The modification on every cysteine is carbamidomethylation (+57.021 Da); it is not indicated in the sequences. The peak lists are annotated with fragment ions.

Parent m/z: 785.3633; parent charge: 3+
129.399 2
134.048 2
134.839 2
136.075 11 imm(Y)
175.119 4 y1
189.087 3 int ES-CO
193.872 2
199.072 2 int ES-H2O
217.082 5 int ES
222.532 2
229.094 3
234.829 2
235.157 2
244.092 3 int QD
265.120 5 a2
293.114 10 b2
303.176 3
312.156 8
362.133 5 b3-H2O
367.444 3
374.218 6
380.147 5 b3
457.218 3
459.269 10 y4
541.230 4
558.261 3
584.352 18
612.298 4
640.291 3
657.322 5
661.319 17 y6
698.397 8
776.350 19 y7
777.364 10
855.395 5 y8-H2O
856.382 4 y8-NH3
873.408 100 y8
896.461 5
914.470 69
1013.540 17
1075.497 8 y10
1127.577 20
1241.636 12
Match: YESLAQDSVGASATTPN[Deamidated]SDVANR (prob. 90%)
Modifications: deamidation on N17 | Explained intensity: 50% | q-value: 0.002 | Protein: Talin-1 isoform X1 (LOC113499982, A0A7E5W6Y1) | Observed mass: 2353.068 Da

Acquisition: Species listed for the study: Spodoptera frugiperda and Trichoplusia ni. Sample conditions: strain: High Five; material: cells; extract: tryptic peptides, high pH reversed-phase prefractionated; method: MaxQuant Andromeda peak list, HCD FTMS. The enzyme used for digestion was trypsin. The peak lists were processed by MaxQuant, which moves fragments of known charge to their 1+ m/z.